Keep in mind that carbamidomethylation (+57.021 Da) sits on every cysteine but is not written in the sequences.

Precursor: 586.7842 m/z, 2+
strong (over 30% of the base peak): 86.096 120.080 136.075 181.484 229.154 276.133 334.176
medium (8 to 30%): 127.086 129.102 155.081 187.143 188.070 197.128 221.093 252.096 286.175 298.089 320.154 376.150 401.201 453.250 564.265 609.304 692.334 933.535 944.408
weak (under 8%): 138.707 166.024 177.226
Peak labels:
229.154 y_2+
286.175 y_3+
401.201 y_4+
564.265 y_5+
692.334 y_6+
221.093 b_2+
334.176 b_3+
609.304 b_5+
944.408 b_8+
127.086 GP-CO internal
155.081 GP internal
276.133 FQ internal
86.096 imm L/I
120.080 imm F
136.075 imm Y
Match: YGIFQYDGPL
P(correct): 0.99
Also possible: none found
Modifications: none; Molecular formula: C57H77N11O16; Theoretical neutral mass: 1171.5550 Da; Intensity explained: 65%; Protein's organism: Homo sapiens; Measured neutral mass: 1171.554 Da

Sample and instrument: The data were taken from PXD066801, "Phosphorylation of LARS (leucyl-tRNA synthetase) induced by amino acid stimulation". In terms of species, the sample is from Homo sapiens. Protein cleavage by trypsin. The instrument used was Orbitrap Eclipse.